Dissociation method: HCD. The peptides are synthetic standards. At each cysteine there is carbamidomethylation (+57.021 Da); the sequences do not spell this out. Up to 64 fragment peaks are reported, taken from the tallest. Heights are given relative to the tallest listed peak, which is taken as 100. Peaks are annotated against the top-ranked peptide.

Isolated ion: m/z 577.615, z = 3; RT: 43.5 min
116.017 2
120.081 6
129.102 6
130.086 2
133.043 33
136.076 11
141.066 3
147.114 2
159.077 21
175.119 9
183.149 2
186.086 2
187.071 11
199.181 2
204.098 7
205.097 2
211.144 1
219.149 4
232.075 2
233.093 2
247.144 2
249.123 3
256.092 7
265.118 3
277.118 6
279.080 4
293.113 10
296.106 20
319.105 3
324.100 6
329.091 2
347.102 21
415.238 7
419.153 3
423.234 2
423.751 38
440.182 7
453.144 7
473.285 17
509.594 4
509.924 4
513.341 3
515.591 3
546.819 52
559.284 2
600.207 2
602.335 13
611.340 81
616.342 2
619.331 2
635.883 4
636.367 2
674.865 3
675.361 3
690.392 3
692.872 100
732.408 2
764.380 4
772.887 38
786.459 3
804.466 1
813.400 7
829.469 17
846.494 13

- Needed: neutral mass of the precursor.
  By the relation M = (m/z − 1.00728) × 3, M is 1729.823 Da.

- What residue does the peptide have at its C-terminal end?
  R = arginine.

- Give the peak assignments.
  [(120.081, "imm F"), (133.043, "imm C(cam)"), (136.076, "imm Y"), (159.077, "a2"), (175.119, "y1"), (183.149, "internal PL-CO"), (187.071, "b2"), (211.144, "internal PL"), (219.149, "internal FV-CO"), (232.075, "internal AC"), (247.144, "internal FV"), (249.123, "internal TF"), (265.118, "internal YE-CO"), (277.118, "internal EF"), (293.113, "internal YE"), (296.106, "internal CY-CO"), (319.105, "a3"), (324.100, "internal CY"), (329.091, "b3-H2O"), (347.102, "b3"), (415.238, "y7-NH3++"), (423.234, "y3"), (423.751, "y7++"), (440.182, "internal YEF"), (453.144, "internal CYE"), (473.285, "y8++"), (515.591, "y12+++"), (546.819, "y9++"), (602.335, "y10-H2O++"), (611.340, "y10++"), (619.331, "y5-NH3"), (692.872, "y11++"), (732.408, "y6-NH3"), (764.380, "y12-NH3++"), (772.887, "y12++"), (829.469, "y7-NH3"), (846.494, "y7")]

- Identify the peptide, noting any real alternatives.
  #1 DACYEFVPLGRTFR 0.99